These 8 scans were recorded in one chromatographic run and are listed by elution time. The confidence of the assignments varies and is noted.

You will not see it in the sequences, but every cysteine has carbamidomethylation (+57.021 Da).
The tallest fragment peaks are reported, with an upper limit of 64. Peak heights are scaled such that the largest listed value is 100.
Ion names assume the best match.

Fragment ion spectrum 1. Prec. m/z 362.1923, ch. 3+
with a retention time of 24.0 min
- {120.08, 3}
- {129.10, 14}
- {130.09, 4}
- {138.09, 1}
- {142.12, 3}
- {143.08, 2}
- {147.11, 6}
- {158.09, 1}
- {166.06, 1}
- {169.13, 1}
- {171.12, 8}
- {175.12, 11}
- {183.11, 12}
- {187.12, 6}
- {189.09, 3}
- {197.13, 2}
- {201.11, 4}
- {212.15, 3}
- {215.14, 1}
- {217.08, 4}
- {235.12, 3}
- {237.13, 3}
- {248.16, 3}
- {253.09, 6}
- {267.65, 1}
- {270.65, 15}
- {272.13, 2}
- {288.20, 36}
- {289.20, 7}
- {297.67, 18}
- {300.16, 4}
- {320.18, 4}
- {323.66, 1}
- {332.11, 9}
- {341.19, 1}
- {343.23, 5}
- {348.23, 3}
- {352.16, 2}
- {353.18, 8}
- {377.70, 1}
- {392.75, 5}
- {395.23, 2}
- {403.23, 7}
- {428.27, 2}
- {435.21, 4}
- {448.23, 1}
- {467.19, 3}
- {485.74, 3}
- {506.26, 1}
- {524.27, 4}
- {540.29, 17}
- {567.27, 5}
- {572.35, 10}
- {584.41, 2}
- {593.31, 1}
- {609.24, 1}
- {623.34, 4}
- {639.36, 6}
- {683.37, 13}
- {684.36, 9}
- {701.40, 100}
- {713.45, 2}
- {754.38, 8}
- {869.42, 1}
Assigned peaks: y1-NH3 = 158.09 | y1 = 175.12 | b2-H2O = 197.13 | b2 = 215.14 | y4++ = 270.65 | y2 = 288.20 | y5++ = 320.18 | internal-TDD = 332.11 | internal-DVH = 352.16 | y6++ = 377.70 | y3 = 403.23 | y7++ = 435.21 | internal-DDVH = 467.19 | y8++ = 485.74 | y4 = 540.29 | y5 = 639.36 | y6 = 754.38 | y7 = 869.42
First choice: LTDDVHDIR with an M+1 precursor
Match confidence: 90%
Next best: none found
Elemental formula: C45H74N14O17; Theoretical neutral mass: 1082.5356 Da; From protein: DNA mismatch repair protein MutL (mutL, Q579M7); Residues: 80-88; Protein's organism: Brucella abortus; Residues whose order the peaks leave open: none

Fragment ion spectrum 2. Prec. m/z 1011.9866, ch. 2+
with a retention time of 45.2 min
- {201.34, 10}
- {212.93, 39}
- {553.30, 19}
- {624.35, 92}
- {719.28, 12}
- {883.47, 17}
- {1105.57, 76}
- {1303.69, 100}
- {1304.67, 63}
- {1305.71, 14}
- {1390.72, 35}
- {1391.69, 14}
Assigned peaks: y10++ = 553.30 | y6 = 624.35 | b7 = 719.28 | y10 = 1105.57 | y12 = 1303.69 | y13 = 1390.72
First choice: STEDQASPTPPWTPPASPR with an M+1 precursor
Match confidence: 60%
Next best: something else, 40%

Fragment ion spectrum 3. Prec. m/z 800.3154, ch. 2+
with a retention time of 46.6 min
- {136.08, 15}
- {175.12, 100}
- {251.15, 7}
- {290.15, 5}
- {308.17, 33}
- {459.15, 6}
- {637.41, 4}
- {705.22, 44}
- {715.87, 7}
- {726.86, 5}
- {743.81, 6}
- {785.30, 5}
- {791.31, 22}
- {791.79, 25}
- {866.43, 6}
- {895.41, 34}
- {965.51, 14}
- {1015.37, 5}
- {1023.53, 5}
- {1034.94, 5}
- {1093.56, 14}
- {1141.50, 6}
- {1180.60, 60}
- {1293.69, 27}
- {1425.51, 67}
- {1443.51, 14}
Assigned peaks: imm. Y = 136.08 | y1 = 175.12 | y2 = 290.15 | b4 = 459.15 | b6 = 705.22 | precursor-H2O++ = 791.31 | y7 = 895.41 | b12 = 1425.51
First choice: YGSEMDACQVFDR + a sodium ion in place of a proton (+21.982 Da) (site open)
Match confidence: 35%
Next best: something else, 65%

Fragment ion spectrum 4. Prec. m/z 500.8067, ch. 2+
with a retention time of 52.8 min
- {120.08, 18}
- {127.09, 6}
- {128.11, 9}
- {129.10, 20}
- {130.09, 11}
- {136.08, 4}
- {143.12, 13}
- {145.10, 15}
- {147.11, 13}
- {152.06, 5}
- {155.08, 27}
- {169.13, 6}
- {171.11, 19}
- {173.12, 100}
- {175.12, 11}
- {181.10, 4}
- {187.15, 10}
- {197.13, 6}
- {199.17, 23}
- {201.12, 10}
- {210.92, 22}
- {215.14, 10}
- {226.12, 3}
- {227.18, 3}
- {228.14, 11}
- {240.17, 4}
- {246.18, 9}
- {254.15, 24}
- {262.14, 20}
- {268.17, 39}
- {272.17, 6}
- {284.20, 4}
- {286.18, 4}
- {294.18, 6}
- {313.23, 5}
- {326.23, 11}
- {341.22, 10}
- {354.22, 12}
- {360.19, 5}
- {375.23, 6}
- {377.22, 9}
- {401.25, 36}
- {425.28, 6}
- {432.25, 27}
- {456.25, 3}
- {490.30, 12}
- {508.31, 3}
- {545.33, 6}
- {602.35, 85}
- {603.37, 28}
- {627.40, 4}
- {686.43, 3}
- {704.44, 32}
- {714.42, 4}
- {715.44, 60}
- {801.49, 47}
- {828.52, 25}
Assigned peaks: y1-H2O = 129.10 | y1-NH3 = 130.09 | a2 = 145.10 | y1 = 147.11 | b2-H2O = 155.08 | internal-GLG = 228.14 | y2 = 262.14 | b3-H2O = 268.17 | internal-LIG = 284.20 | b3 = 286.18 | internal-IGLG = 341.22 | y3 = 375.23 | y4 = 432.25 | y5 = 545.33 | y6 = 602.35 | y7 = 715.44 | y8 = 828.52
First choice: ATLIGLGLN(deam)K
Match confidence: 99%
Next best: none found
Elemental formula: C45H81N11O14; Theoretical neutral mass: 999.5964 Da; Precursor mass error: +2.4 ppm; From protein: Large ribosomal subunit protein uL30 (rpmD, Q57CS6); Residues: 26-35; Protein's organism: Brucella abortus; Residues whose order the peaks leave open: A1-T2

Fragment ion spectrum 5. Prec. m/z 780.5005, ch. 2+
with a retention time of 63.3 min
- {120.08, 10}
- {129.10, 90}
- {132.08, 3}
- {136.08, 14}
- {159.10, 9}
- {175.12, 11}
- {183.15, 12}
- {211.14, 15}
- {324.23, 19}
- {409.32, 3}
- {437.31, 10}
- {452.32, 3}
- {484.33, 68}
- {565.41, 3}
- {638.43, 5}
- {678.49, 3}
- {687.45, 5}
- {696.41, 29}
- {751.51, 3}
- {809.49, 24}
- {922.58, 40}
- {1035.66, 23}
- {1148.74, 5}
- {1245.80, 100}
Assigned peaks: y1 = 175.12 | internal-PL-CO = 183.15 | internal-PL = 211.14 | internal-PLI = 324.23 | internal-PLII = 437.31 | internal-KPLI = 452.32 | y4 = 484.33 | b6 = 638.43 | y12++ = 687.45 | y6 = 696.41 | b7 = 751.51 | y7 = 809.49 | y8 = 922.58 | y9 = 1035.66 | y10 = 1148.74 | y11 = 1245.80
First choice: SVKPLIILPDPVLR
Match confidence: 99%
Next best: none found
Elemental formula: C74H130N18O18; Theoretical neutral mass: 1558.9810 Da; Precursor mass error: +3.5 ppm; From protein: Peptide deformylase (def-2, Q576S9); Residues: 14-27; Protein's organism: Brucella abortus; Residues whose order the peaks leave open: S1-V2, P9-D10, P11-L13

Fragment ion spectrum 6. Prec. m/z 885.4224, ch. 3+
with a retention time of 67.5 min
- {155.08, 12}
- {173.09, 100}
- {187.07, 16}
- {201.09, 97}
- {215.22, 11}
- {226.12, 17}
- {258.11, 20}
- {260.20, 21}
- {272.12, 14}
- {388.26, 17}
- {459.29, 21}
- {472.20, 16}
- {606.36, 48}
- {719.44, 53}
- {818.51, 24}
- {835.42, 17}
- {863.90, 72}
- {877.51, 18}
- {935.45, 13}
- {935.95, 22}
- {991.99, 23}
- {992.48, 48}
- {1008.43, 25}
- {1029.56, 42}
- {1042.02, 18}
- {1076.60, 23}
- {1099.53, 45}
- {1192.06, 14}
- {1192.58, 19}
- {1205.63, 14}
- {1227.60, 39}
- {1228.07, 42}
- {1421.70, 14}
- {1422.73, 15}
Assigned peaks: none
First choice: no reliable match

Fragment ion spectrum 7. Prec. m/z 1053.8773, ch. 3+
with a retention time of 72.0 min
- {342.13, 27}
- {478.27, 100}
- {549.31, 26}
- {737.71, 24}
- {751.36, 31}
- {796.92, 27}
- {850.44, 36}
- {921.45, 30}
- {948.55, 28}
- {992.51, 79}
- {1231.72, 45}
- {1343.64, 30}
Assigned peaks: internal-PED = 342.13 | y4 = 478.27 | y5 = 549.31 | y7 = 751.36 | y8 = 850.44 | y9 = 921.45 | y10 = 992.51 | b13 = 1231.72 | y13 = 1343.64
First choice: AVN(deam)GRPGPVVVALPEDMLTSYAAVSDAPAYK
Match confidence: 90%
Next best: none found
Elemental formula: C141H223N35O45S; Theoretical neutral mass: 3158.5958 Da; Precursor mass error: +4.5 ppm; From protein: Hypothetical acetolactate synthase, large subunit (BruAb2_0288, Q579G2); Residues: 154-184; Protein's organism: Brucella abortus; Residues whose order the peaks leave open: A1-L13, P14-L18, T19-Y21, S25-D26, P28-K31

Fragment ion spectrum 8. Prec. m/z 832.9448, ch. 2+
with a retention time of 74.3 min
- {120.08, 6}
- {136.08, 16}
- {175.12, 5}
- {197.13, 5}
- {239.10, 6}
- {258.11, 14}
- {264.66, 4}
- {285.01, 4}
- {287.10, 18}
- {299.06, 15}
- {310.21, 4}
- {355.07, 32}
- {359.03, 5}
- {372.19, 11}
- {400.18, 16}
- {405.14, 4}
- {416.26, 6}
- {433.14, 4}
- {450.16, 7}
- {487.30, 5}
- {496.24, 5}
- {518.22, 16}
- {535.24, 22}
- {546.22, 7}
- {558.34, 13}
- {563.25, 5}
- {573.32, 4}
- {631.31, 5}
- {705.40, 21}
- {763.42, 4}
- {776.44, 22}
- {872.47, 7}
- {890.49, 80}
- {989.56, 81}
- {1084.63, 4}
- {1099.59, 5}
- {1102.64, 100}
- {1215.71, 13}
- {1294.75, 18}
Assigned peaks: imm. F = 120.08 | imm. Y = 136.08 | y1 = 175.12 | internal-N(deam)GN = 287.10 | internal-N(deam)GNI = 400.18 | y4 = 416.26 | b4-NH3 = 433.14 | b4 = 450.16 | y5 = 487.30 | b5-NH3 = 546.22 | y6 = 558.34 | b5 = 563.25 | y7 = 705.40 | y8 = 776.44 | y9 = 890.49 | y10 = 989.56 | y11 = 1102.64 | y12 = 1215.71
First choice: YN(deam)GNILVNAFAAGLAR
Match confidence: 90%
Next best: none found
Elemental formula: C75H117N21O22; Theoretical neutral mass: 1663.8682 Da; Precursor mass error: +4.1 ppm; From protein: Phosphoribosylformylglycinamidine synthase subunit PurL (purL, Q57DR8); Residues: 176-191; Protein's organism: Brucella abortus; Residues whose order the peaks leave open: Y1-N4, G13-A15

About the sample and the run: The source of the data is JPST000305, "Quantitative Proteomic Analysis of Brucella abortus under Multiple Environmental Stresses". Material from Brucella abortus was analysed. Brucella abortus was exposed for 3 h to seven single stresses (serum, nutrient starvation, acid/heat/salt/osmotic, peroxide/nitric oxide, oxygen deficiency, iron limitation, polymyxin B) and a combined multi-stress, then compared with a control grown in tryptic soy broth. Label-free proteomics quantified the proteome changes, with two biological and two technical replicates per condition. Conditions of this sample: strain: 104-M; material: cells. The proteins had been digested by trypsin. Instrument of acquisition: Q Exactive.